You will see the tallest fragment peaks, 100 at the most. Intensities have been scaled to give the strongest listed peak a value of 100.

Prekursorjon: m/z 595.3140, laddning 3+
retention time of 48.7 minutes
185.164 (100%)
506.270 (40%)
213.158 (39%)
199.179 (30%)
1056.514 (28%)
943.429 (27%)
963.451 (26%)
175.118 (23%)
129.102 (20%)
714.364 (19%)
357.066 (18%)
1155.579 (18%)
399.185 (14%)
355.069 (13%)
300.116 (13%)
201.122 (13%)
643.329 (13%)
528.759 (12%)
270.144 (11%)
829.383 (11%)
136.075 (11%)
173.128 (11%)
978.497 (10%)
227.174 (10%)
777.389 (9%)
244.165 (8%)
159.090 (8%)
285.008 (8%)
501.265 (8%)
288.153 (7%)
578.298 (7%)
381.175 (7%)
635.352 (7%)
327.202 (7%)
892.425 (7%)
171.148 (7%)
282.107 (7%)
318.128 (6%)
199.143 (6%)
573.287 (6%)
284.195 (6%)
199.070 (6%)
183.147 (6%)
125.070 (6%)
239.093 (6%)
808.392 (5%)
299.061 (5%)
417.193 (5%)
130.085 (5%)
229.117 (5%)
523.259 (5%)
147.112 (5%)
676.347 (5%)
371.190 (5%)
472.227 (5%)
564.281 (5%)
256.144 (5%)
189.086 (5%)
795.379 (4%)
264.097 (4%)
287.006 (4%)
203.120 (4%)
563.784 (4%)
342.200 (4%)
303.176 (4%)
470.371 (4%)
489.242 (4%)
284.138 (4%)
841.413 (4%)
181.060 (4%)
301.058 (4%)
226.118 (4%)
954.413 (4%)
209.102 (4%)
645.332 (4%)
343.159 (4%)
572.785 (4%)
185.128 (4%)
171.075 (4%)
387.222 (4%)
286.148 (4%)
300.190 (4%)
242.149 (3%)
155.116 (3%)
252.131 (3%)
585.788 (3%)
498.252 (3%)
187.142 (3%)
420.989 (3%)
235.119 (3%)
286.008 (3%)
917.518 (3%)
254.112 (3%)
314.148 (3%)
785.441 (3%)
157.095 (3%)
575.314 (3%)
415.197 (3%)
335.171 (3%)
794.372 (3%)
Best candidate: LVESTVVLNDAHPAYR
ID confidence: 0.99
Next best: n/a
PTMs: none | Elemental formula: C79H126N22O25 | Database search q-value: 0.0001 | Order not shown by the fragments: L1-V2, S4-V6, P13-Y15
Peak labels:
a2 185.164
y4 506.270
b2 213.158
y9 1056.514
y8 943.429
y1 175.118
y6 714.364
y10 1155.579
int(EST-H2O) 300.116
int(TV) 201.122
y5 643.329
y9 2+ 528.759
int(STV-H2O) 270.144
y7 829.383
imm Y 136.075
int(TV-CO) 173.128
y14-H2O 2+ 777.389
int(STV) 288.153
y10 2+ 578.298
int(VLN) 327.202
int(VV-CO) 171.148
int(EST) 318.128
int(VV) 199.143
int(VEST) 417.193
int(VE) 229.117
y8 2+ 472.227
int(ST) 189.086
b3 342.200
y4-NH3 489.242
int(AH) 209.102
int(LND) 343.159
int(ST-H2O) 171.075
int(STVV) 387.222
int(TVV) 300.190
int(HP) 235.119
y7 2+ 415.197

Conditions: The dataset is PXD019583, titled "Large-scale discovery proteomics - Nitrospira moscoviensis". The sample is from Nitrospira moscoviensis. Conditions of this sample: run type: fraction series; strain: M-1; genome: NZ_CP011801.1; material: cells; medium: NOB mineral salts medium with nitrite; setting: membrane bioreactor, steady state; extract: soluble protein fraction, high pH reversed-phase fractionated; fraction: high pH fraction 4. The digestion used trypsin. Data were collected on Q Exactive.